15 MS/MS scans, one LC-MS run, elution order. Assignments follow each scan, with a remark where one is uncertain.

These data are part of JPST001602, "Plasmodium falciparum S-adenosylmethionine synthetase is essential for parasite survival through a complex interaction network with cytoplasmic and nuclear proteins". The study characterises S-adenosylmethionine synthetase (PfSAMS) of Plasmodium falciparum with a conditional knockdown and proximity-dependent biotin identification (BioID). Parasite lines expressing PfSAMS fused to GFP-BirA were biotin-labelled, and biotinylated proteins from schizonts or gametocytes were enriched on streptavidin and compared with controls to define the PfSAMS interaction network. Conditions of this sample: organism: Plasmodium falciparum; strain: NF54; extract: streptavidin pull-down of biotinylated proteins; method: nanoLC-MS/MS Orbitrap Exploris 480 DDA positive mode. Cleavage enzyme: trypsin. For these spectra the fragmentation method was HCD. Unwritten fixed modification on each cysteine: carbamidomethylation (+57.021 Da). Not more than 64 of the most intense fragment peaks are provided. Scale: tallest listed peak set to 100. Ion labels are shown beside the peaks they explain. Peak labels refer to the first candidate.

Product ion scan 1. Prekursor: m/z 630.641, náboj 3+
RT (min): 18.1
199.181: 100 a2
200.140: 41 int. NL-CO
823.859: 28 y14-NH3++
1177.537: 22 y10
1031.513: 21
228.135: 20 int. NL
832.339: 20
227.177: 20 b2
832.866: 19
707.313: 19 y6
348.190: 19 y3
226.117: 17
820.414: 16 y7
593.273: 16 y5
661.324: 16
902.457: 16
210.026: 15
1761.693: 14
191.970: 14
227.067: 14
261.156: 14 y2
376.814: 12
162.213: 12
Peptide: LIEDNKNENLNNMSNK
Confidence: 90%

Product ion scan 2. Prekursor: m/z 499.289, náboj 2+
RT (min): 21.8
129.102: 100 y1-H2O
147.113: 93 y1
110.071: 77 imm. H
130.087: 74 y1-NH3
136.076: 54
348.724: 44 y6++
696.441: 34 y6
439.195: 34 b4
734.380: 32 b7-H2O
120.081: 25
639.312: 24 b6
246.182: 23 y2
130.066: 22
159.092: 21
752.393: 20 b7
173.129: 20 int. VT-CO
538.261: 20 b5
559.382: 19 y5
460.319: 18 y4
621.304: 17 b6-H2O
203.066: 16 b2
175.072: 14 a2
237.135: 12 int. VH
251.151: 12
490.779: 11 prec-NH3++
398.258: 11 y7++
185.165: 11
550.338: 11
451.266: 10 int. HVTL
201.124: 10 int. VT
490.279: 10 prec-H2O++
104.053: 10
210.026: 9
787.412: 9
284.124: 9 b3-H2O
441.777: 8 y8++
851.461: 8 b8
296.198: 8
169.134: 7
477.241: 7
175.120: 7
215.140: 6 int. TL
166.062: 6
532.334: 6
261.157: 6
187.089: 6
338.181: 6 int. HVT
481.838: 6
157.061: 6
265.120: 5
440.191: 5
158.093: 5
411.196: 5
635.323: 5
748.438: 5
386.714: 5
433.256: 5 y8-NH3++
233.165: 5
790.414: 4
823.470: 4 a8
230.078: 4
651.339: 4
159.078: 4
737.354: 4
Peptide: DSVHVTLVK
Confidence: 99%

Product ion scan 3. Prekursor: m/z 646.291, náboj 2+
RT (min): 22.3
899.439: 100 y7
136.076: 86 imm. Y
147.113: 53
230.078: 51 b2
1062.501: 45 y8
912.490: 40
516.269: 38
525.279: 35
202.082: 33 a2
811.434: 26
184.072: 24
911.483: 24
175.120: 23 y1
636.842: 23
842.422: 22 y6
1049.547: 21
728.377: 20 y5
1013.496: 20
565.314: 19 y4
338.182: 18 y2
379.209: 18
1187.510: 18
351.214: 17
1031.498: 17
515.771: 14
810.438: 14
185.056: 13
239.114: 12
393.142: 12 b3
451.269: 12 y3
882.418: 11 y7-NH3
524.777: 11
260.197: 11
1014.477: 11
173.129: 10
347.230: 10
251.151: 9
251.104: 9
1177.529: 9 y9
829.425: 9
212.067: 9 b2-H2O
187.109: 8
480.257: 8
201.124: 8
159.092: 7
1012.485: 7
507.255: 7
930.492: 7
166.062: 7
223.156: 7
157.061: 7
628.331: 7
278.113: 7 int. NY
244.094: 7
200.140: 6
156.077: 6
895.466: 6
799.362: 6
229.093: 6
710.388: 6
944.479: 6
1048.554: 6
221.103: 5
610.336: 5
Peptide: NDYGNYNIYR
Confidence: 99%

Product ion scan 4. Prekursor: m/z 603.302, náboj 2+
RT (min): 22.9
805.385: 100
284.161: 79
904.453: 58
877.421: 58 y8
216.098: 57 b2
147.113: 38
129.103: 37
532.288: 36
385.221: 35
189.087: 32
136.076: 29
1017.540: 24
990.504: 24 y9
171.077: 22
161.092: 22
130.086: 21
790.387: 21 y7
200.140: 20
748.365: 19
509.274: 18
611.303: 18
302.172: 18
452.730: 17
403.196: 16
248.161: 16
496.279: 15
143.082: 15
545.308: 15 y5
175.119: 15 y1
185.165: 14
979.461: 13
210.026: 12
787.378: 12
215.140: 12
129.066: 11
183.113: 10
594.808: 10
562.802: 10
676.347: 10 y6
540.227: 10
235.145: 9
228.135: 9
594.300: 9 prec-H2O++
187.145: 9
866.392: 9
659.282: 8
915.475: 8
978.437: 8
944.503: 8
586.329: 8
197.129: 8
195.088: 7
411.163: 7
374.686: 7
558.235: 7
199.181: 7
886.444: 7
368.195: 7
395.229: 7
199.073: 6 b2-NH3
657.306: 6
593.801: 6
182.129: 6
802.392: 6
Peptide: TNISNMGEIAR
Confidence: 99%

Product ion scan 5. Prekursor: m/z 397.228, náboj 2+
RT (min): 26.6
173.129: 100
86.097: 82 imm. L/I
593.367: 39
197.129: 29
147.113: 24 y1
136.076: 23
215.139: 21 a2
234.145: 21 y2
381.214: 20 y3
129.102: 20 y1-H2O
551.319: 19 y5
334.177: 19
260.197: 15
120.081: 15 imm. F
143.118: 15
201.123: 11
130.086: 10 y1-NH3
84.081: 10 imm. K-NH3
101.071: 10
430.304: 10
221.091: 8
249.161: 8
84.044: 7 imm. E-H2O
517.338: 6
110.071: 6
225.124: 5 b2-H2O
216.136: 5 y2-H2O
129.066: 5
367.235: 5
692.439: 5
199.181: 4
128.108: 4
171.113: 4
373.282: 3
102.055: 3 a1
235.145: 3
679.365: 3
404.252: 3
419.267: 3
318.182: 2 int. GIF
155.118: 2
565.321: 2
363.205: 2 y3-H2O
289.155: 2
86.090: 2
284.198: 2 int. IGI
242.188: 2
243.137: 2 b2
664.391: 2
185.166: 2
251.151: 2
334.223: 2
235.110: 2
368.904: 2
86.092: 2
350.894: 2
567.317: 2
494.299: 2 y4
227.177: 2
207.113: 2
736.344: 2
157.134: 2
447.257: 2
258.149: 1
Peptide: EIGIFSK
Confidence: 99%

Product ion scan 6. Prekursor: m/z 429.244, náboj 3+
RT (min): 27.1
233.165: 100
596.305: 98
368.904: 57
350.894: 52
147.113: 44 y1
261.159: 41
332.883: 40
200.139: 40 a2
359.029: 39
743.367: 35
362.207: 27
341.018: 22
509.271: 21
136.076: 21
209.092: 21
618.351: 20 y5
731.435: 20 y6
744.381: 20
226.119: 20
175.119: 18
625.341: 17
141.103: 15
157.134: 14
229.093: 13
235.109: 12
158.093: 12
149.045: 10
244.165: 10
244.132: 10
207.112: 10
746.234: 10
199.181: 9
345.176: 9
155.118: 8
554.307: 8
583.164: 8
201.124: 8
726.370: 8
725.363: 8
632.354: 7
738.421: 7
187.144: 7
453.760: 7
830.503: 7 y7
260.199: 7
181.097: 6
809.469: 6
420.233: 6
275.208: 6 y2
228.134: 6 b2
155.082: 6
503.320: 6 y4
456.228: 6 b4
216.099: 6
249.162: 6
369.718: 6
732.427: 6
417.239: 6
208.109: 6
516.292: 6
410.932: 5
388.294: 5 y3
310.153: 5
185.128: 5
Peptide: NINNVIDDLKK
Confidence: 90%

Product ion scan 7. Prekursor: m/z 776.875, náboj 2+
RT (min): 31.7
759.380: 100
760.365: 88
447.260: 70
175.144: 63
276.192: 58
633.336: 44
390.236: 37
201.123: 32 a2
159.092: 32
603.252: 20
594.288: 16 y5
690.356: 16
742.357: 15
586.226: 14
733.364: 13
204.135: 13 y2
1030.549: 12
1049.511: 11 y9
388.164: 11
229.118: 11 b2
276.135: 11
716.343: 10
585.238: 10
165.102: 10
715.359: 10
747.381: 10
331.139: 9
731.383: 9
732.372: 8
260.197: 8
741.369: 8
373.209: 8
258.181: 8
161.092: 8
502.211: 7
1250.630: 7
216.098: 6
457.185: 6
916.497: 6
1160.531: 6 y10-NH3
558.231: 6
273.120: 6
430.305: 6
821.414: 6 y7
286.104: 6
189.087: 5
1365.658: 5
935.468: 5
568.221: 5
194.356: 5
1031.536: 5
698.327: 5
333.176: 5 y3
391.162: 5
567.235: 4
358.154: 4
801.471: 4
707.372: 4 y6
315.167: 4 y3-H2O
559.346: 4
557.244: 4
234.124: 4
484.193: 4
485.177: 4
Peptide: DIFQNNNIFNEGK
Confidence: 90%

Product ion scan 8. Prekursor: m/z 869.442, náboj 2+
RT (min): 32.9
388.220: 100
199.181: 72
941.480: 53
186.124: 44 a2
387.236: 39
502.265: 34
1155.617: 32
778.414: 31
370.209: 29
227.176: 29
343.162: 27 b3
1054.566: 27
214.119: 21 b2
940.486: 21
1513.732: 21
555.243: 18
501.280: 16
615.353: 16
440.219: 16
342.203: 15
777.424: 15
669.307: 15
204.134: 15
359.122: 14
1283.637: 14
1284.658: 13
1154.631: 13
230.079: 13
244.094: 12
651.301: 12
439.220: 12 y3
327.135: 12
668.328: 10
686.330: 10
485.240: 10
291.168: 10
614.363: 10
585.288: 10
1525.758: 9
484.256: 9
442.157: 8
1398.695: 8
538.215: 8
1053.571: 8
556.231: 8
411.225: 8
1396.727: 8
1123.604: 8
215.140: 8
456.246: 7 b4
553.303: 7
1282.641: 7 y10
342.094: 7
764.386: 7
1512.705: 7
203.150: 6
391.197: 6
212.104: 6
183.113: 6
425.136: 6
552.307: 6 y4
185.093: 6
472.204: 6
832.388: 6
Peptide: NVEICSQELLLYEK
Confidence: 90%

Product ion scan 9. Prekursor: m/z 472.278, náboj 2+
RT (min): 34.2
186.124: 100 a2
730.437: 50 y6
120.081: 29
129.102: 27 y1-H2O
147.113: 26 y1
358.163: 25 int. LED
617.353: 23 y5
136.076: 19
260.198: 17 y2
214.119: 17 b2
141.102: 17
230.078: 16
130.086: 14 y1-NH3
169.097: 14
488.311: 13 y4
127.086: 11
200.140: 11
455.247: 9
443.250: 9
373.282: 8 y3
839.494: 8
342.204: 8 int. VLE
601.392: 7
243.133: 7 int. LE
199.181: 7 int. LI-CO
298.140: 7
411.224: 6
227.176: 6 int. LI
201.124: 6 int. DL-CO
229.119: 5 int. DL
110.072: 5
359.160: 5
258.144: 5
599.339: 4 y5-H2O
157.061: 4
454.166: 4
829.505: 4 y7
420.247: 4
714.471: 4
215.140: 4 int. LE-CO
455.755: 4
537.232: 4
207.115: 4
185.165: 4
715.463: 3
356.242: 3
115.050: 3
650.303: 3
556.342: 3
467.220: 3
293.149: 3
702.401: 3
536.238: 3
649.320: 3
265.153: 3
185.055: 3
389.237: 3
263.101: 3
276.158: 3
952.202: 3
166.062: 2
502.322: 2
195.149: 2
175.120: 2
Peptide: NVLEDLIK
Confidence: 98%

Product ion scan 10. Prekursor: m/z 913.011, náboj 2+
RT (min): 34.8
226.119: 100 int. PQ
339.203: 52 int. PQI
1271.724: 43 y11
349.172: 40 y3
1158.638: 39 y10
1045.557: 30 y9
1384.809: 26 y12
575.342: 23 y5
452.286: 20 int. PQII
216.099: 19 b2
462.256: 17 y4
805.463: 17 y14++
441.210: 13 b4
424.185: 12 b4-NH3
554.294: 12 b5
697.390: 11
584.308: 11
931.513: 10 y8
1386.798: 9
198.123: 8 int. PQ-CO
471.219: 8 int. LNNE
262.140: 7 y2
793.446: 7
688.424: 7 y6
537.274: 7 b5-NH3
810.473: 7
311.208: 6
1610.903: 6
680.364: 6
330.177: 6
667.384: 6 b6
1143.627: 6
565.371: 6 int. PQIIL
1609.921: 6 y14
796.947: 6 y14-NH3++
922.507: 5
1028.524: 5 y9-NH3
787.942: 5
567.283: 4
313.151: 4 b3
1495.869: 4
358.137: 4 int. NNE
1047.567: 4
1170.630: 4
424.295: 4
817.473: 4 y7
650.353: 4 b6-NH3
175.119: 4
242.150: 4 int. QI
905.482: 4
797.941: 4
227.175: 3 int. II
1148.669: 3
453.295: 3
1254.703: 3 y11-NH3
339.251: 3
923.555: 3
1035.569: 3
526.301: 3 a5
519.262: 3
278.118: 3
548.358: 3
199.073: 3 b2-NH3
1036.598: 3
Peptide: TNPQIILNNEILISDK
Confidence: 99%

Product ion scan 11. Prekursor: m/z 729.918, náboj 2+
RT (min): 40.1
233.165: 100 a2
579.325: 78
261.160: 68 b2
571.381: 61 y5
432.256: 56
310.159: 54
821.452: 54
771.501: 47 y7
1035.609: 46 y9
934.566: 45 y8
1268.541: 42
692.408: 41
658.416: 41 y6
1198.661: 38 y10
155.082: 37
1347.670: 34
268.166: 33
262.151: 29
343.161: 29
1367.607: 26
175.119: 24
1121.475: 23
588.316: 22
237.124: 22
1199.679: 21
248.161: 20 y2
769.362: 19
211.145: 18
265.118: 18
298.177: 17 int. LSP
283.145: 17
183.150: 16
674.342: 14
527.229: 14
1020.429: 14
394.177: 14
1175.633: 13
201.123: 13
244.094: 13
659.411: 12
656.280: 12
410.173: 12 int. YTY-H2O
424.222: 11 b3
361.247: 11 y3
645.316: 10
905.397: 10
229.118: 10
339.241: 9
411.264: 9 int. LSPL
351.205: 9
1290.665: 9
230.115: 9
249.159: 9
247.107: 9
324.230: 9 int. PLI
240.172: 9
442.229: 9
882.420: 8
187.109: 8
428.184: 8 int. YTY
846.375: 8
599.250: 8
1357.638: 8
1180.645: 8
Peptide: LFYTYLSPLITK
Confidence: 99%
Further peaks fit a co-eluting peptide: GPLLVQDVVFTDEMAHFDR [z=3] - b2 155.082, y1 175.119, b3 268.166, y5 645.316, y7 905.397, y8 1020.429, y9 1121.475, y10 1268.541, y11 1367.607

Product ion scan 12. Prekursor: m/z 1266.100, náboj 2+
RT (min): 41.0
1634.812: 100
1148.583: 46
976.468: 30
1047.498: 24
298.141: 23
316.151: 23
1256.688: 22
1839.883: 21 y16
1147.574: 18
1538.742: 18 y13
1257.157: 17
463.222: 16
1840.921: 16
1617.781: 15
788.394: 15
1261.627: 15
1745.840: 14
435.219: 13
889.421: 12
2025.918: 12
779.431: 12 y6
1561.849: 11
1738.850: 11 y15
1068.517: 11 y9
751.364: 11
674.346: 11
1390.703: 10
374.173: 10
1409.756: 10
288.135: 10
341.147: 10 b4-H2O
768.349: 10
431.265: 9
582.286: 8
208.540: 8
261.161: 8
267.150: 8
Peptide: AEASFWTAEEIDLSSDLKDFEK
Confidence: 60%
Other contenders: none of these (40%)

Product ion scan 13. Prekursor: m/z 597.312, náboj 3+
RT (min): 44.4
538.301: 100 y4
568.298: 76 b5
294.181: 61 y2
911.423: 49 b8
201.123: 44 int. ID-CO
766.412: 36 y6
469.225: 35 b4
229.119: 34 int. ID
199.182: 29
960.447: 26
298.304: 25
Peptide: SMIHVIDDLDIPFFK
Confidence: 90%

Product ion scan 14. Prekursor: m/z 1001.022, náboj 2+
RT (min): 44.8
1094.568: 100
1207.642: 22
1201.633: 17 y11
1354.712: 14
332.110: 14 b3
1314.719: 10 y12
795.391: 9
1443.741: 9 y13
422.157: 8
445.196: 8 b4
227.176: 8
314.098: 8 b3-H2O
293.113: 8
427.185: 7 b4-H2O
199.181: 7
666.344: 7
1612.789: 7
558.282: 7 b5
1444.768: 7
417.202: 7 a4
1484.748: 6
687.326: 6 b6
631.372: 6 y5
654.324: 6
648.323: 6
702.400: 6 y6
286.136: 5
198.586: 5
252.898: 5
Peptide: ESDIIEIGVEDVALLEEK
Confidence: 90%

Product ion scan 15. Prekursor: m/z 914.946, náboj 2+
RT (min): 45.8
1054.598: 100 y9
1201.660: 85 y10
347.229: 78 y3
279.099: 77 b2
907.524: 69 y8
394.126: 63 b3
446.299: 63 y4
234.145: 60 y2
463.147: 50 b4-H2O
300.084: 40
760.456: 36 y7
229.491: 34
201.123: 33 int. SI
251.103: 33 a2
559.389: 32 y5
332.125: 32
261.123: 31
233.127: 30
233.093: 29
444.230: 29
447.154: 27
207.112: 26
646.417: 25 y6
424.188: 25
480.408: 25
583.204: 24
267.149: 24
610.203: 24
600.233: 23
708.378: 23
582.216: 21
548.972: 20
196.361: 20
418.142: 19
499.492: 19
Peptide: YDDSFFFFNSIVLSK
Confidence: 99%